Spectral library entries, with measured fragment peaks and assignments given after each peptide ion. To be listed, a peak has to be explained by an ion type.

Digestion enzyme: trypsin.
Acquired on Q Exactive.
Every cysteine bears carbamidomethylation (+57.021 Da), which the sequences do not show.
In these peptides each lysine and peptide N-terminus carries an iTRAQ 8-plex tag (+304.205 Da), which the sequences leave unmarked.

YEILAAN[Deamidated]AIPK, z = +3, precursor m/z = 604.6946
136.075 0.08 <Y immonium>
143.081 0.03 <AA internal>
159.076 0.13 <AN[Deamidated]-CO internal>
185.128 0.03 <LA internal>
187.071 0.06 <AN[Deamidated] internal>
258.108 0.10 <AAN[Deamidated] internal>
274.687 0.38 <y2 2+>
305.209 0.11 <whole tag>
451.313 0.31 <y1>
468.274 0.15 <b1>
548.367 1.00 <y2>
569.321 0.03 <a2>
597.315 0.63 <b2>
661.454 0.03 <y3>
682.399 0.07 <a3>
710.398 0.66 <b3>
823.481 0.29 <b4>
894.520 0.17 <b5>
965.560 0.12 <b6>
1080.576 0.06 <b7>
1151.622 0.06 <b8>
Est. probability: 99%

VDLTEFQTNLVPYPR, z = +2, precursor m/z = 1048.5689
175.119 0.14 <y1>
255.145 0.36 <y2-NH3>
272.171 0.19 <y2>
305.210 0.30 <whole tag>
376.286 0.11 <a1>
404.277 0.68 <b1>
515.259 0.09 <y4-NH3>
519.303 1.00 <b2>
532.287 0.68 <y4>
631.356 0.09 <y5>
632.386 0.25 <b3>
862.474 0.21 <b5>
959.531 0.09 <y8>
1087.578 0.09 <y9>
1234.655 0.28 <y10>
1464.743 0.32 <y12>
1577.820 0.48 <y13>
1692.869 0.42 <y14>
Est. probability: 99%